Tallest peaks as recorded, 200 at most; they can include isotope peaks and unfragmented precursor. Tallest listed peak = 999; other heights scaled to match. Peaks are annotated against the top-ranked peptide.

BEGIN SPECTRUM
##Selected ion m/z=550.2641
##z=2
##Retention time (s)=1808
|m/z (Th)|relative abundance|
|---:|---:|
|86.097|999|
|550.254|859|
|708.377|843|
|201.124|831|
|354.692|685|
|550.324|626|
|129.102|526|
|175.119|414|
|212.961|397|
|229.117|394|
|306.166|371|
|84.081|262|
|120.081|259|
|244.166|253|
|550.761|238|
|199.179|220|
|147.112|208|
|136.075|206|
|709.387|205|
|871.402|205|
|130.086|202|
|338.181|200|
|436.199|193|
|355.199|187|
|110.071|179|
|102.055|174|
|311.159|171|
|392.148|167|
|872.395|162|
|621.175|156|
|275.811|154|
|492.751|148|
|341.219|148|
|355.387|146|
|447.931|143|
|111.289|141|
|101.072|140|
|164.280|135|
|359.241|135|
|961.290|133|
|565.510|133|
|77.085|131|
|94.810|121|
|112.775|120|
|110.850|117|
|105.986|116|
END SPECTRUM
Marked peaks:
L/I immonium 86.10
H immonium 110.07
y(1) 175.12
a(2) 201.12
b(2) 229.12
y(5)(2+) 306.17
y(6)(2+) 354.69
y(3) 359.24
b(3) 392.15
y(8)(2+) 492.75
y(6) 708.38
y(7) 871.40
Possible sequences: {"DLM(diox)PHDLAR": 0.90}
Modified residues: dioxidation on M3
Theoretical neutral mass: 1098.5128 Da
Precursor mass error: +0.8 ppm
Backbone bonds with an ion: 6 of 8
Source protein: Trifunctional enzyme subunit beta, mitochondrial (HADHB, O46629)
Location: 74-82
Neutral mass: 1098.514 Da

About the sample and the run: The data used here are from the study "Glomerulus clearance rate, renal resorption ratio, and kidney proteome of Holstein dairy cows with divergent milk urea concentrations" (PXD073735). The biological material was derived from Bos taurus. Sample conditions: strain: German Holstein; material: kidney cortex and medulla; medium: total mixed ration, 15% crude protein. Digest: trypsin. Data acquired on Q Exactive HF.